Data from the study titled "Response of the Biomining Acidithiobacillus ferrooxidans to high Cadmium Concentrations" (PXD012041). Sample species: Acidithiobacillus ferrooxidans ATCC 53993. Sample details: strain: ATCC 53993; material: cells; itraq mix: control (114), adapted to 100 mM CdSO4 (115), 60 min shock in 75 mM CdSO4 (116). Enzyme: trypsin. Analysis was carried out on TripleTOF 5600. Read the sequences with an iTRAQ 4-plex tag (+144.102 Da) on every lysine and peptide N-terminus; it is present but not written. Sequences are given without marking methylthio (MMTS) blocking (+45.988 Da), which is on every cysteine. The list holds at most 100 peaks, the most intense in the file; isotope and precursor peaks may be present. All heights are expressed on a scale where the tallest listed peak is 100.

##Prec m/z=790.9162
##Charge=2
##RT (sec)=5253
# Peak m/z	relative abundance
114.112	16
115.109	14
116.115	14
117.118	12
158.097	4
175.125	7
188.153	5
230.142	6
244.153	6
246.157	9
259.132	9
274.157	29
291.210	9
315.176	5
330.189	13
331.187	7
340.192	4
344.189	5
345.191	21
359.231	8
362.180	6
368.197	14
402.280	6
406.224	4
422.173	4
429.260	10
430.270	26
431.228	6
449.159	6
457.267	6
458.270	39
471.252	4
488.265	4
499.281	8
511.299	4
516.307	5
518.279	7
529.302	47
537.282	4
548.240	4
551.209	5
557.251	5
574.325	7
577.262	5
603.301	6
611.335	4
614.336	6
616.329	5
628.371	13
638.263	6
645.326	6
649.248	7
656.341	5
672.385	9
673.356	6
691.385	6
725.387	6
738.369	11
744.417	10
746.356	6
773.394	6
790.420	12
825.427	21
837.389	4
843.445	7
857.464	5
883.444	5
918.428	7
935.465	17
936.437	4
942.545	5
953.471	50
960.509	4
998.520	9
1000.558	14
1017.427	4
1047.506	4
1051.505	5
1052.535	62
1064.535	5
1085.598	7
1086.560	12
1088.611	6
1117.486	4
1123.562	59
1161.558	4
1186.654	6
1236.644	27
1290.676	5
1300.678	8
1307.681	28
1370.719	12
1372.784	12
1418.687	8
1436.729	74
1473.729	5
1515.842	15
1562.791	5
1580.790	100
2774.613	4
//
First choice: EALAVQSYESALR
Conf.: near certain, 99%
Runners-up: n/a
Modified residues: only the fixed ones
Calculated mass: 1579.8328 Da
Precursor mass error: -9.4 ppm
Bond coverage: 7 of 12
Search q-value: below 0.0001
Neutral mass: 1579.818 Da
Stretches of unproven order: Q6-S7, Y8-S10, A11-R13
Ions assigned: 359.231 = y3 | 738.369 = y6 | 953.471 = y8 | 1052.535 = y9 | 1123.562 = y10 | 1236.644 = y11 | 1307.681 = y12 | 274.157 = b1 | 345.191 = b2 | 458.270 = b3 | 529.302 = b4 | 628.371 = b5 | 843.445 = b7 | 935.465 = y8-H2O | 936.437 = y8-NH3 | 1290.676 = y12-NH3 | 511.299 = b4-H2O | 246.157 = a1 | 430.270 = a3 | 114.112 = reporter ion | 115.109 = reporter ion | 116.115 = reporter ion | 117.118 = reporter ion